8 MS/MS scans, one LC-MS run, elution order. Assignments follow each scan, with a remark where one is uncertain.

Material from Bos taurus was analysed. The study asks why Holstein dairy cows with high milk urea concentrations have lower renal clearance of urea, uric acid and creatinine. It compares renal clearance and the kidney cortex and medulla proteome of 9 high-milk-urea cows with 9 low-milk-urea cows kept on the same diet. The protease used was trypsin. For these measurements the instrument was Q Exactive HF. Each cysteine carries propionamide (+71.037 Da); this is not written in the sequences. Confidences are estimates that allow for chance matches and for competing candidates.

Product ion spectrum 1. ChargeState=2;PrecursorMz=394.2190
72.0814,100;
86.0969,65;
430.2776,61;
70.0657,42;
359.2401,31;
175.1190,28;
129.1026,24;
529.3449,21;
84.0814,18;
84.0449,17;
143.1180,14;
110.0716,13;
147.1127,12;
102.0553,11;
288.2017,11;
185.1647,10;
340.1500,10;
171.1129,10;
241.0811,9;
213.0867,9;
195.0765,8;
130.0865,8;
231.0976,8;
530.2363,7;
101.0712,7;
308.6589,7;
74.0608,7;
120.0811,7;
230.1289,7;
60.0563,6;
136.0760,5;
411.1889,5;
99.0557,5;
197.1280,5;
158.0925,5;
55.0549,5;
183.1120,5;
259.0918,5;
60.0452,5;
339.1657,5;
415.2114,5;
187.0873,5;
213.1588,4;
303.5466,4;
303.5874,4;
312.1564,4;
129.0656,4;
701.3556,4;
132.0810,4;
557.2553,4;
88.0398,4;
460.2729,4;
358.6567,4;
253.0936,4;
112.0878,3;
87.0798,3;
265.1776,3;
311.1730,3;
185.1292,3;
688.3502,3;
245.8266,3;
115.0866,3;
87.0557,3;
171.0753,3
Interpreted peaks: {"175.1190": "y(1) +R", "288.2017": "y(2) +L", "359.2401": "y(3) +A", "430.2776": "y(4) +A", "529.3449": "y(5) +V", "265.1776": "y(5)++", "259.0918": "b(2) +EE", "158.0925": "y(1)-NH3", "241.0811": "b(2)-H2O", "340.1500": "b(3)-H2O", "411.1889": "b(4)-H2O", "102.0553": "a(1)", "231.0976": "a(2)", "143.1180": "internal-VA-CO", "171.1129": "internal-VA", "185.1292": "internal-AL", "72.0814": "imm. V", "84.0449": "imm. E-H2O", "86.0969": "imm. L/I", "112.0878": "imm. R-NH3"}
Peptide: EEVAALR
Posterior probability: 85%
Other possibilities: none in contention

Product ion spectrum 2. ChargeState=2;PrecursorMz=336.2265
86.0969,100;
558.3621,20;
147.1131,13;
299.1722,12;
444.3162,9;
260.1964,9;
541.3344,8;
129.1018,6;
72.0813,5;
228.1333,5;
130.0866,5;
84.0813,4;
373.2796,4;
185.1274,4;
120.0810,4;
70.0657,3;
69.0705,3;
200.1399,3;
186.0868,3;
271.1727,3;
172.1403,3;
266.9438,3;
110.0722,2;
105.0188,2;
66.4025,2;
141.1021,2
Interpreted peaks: -
Peptide: unidentified

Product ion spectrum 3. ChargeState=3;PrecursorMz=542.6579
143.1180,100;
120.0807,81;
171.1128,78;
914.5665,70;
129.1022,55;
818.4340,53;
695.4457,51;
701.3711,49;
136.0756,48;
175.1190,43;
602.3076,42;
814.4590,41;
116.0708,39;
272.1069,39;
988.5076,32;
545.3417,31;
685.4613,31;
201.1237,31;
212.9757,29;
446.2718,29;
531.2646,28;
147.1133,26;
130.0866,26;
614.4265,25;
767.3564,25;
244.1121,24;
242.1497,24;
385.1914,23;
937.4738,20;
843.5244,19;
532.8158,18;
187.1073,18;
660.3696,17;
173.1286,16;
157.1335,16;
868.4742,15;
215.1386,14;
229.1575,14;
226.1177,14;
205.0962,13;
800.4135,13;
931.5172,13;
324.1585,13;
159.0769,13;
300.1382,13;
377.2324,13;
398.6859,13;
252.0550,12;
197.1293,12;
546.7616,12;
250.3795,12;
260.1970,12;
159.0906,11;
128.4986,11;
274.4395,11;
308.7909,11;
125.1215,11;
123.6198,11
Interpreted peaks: {"175.1190": "y(1) +R", "446.2718": "y(4) +SLA", "545.3417": "y(5) +V", "660.3696": "y(6) +D", "818.4340": "y(8) +GT", "931.5172": "y(9) +I", "187.1073": "b(2) +VS", "695.4457": "b(7)", "226.1177": "b(3)-H2O"}
Peptide: VSGKPLLIGTDVSLAR
Posterior probability: 90%
Other possibilities: none in contention

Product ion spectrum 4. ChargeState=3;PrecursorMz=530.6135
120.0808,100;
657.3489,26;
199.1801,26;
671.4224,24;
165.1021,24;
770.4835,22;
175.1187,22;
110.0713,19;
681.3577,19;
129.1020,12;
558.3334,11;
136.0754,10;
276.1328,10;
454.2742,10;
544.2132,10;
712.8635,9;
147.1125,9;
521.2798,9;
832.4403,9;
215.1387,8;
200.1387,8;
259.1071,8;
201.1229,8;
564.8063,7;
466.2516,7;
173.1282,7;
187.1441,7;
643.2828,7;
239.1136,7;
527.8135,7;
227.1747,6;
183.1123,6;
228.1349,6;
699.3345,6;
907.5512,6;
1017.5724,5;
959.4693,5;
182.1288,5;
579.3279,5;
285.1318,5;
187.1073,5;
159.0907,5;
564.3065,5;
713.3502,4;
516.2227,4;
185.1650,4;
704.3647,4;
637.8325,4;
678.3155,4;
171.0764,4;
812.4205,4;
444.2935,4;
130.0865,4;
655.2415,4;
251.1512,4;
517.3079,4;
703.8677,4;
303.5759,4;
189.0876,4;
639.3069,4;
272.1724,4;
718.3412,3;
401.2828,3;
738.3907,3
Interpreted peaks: -
Peptide: no confident match
A peptide near this m/z would explain some peaks: FQSGDFHVINGVLR, 3+, precursor 530.28. Ions: y(1) 175.1187, b(2) 276.1328, y(4) 444.2935, y(5) 558.3334, y(6) 671.4224, y(7) 770.4835, y(8) 907.5512

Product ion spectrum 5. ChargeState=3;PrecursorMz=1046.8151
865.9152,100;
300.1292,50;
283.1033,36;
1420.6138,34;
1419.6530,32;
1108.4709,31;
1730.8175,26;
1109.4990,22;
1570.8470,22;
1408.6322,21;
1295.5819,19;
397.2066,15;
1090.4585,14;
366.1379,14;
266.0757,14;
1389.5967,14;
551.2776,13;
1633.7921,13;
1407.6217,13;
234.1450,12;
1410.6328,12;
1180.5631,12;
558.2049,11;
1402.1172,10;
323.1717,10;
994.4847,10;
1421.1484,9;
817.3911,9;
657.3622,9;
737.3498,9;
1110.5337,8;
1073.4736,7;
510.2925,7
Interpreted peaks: {"234.1450": "y(2) +SK", "397.2066": "y(3) +Y", "510.2925": "y(4) +L", "657.3622": "y(5) +F", "994.4847": "y(8) +SSY", "1109.4990": "y(9) +D", "1180.5631": "y(10) +A", "1295.5819": "y(11) +D", "1633.7921": "y(14) +PQL", "817.3911": "y(14)++", "1730.8175": "y(15) +P", "865.9152": "y(15)++", "1419.6530": "y(25)++", "300.1292": "b(3) +NGQ", "1407.6217": "b(13)", "1410.6328": "y(25)-H2O++", "283.1033": "b(3)-NH3", "1389.5967": "b(13)-H2O", "323.1717": "internal-PPQ", "558.2049": "internal-PESED", "1408.6322": "b(13) M+1"}
Peptide: NGQPESEDKYGTTPPQLDADSSYFLYSK isolated at M+1
Posterior probability: 90%
Other possibilities: none in contention

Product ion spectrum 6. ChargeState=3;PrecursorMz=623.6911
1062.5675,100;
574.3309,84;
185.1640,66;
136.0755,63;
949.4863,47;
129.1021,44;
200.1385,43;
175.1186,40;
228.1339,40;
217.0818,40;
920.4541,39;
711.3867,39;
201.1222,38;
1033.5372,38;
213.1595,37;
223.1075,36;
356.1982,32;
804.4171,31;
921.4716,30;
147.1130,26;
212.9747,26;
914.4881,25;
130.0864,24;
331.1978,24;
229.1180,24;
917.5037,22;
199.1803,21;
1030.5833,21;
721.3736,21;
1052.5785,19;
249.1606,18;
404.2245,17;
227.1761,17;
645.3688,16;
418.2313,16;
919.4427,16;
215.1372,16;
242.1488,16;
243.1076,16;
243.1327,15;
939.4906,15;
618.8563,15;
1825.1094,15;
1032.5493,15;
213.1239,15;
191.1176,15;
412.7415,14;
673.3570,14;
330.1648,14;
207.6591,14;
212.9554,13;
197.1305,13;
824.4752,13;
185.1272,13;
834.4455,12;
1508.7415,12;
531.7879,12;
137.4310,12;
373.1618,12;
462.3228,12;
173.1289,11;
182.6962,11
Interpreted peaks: -
Peptide: unidentified

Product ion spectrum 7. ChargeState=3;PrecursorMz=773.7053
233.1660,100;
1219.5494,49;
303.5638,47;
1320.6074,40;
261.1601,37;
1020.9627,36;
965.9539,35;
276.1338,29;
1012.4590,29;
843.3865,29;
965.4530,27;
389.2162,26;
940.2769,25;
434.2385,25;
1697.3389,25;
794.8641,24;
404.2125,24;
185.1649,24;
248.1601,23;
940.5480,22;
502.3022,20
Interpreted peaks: {"261.1601": "y(2) +NK", "389.2162": "b(3) +YKP", "965.9539": "b(15)++", "843.3865": "b(13)-H2O++", "1020.9627": "b(16)-H2O++"}
Peptide: YKPVCNQVECHPYLNQNK
Posterior probability: 35%
Other possibilities: none in contention

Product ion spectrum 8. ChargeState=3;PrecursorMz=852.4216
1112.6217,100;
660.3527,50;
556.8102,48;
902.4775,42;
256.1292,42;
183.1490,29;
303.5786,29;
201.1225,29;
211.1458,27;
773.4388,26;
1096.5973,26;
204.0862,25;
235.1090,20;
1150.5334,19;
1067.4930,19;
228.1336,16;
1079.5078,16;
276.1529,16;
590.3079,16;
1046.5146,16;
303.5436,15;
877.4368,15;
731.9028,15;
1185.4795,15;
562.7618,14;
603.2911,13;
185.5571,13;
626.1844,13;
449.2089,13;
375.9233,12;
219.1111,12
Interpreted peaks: {"276.1529": "y(2) +EK", "660.3527": "y(6)", "773.4388": "y(7) +I", "902.4775": "y(8) +E", "1112.6217": "y(10) +PL", "556.8102": "y(10)++", "256.1292": "b(3)-H2O"}
Peptide: SSVFDDDKTFTAEPLEIGEVVEK
Posterior probability: 60%
Other possibilities: none in contention